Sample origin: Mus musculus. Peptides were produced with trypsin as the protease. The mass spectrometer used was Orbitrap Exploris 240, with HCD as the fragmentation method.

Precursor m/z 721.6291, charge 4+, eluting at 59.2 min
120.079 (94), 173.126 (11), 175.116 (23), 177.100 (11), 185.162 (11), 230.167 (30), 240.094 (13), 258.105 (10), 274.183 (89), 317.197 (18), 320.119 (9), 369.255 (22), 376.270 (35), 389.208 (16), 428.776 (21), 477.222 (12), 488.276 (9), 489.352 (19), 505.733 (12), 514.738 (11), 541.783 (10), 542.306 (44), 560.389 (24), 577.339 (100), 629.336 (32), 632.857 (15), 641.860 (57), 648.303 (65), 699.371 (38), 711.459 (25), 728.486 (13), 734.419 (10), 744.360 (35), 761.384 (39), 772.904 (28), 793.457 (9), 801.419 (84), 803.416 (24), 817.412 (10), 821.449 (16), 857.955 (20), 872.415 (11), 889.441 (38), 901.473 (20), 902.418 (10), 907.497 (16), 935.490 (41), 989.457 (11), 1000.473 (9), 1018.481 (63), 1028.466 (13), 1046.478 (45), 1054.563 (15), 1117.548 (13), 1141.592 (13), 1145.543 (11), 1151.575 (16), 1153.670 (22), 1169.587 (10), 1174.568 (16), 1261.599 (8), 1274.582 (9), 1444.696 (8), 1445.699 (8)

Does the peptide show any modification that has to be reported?
Yes, this peptide has a TMT 6/10/11-plex tag on K25.

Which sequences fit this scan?
VLRPPGGGSNFSLGFDEPAEQPVRK[+229.1629]
Reliability: 0.99

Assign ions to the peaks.
y(8)^2 at 577.339, F immonium at 120.079, y(12)^2 at 801.419, y(9)^2 at 641.860, b(10) at 935.490, y(10)^2 at 699.371, y(1) at 376.270, tag ion at 230.167, y(11)^2 at 772.904, y(4)-NH3 at 711.459, y(8) at 1153.670, b(3) at 369.255, y(5)^2 at 428.776, y(13)^2 at 857.955, y(14)^2 at 901.473, b(12)-H2O at 1151.575, b(9) at 821.449, a(10) at 907.497, y(9)-H2O^2 at 632.857, int(EQ-H2O) at 240.094, a(12) at 1141.592, y(4) at 728.486, a(2) at 185.162, b(8) at 734.419, int(EQ) at 258.105, b(12) at 1169.587, b(11)^2 at 541.783, int(GFD) at 320.119, a(9) at 793.457

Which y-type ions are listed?
y1, y4, y5, y8, y9, y10, y11, y12, y13 and y14.

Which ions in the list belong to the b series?
b3, b8, b9, b10, b11 and b12.